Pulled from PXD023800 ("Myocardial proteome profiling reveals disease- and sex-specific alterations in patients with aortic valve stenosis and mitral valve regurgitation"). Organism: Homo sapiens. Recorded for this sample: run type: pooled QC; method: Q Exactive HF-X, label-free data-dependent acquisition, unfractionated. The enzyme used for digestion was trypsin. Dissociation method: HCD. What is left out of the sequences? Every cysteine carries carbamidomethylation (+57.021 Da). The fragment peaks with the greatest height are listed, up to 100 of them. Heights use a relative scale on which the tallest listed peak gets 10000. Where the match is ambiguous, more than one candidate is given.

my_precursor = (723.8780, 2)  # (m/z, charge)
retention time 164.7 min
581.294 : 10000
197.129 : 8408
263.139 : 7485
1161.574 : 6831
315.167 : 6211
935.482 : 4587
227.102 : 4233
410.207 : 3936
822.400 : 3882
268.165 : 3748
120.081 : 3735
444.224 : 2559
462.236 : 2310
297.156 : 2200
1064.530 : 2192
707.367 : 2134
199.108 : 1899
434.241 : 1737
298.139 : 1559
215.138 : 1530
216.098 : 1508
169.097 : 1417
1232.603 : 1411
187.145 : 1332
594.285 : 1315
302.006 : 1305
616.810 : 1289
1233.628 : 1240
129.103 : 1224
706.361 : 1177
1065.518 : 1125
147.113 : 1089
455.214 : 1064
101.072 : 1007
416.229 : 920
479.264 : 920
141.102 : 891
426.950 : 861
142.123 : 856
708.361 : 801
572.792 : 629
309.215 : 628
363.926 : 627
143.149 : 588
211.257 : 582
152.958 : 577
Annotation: 581.294 y10^2; 197.129 b2-H2O; 1161.574 y10; 935.482 y8; 227.102 internal PE; 822.400 y7; 268.165 b3-H2O; 120.081 immonium F; 462.236 y4-NH3; 1064.530 y9; 707.367 y6; 199.108 internal PE-CO; 298.139 internal APE; 215.138 b2; 169.097 internal AP; 1232.603 y11; 187.145 a2; 594.285 y5; 616.810 y11^2; 129.103 y1-H2O; 147.113 y1; 455.214 internal PELD; 479.264 y4; 141.102 internal AP-CO
Best hit: LTAPELDIDANFK (near certain, 99%)
Modified residues: none
Calculated mass: 1445.7402 Da
Precursor error: +0.9 ppm
Intensity explained: 64%
Bonds covered: 9 of 12
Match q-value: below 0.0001
From protein: Titin (TTN, Q8WZ42)
Residues: 29279-29291
Protein's organism: Homo sapiens
Precursor neutral mass: 1445.741 Da
Stretches of unproven order: L1-T2, A10-F12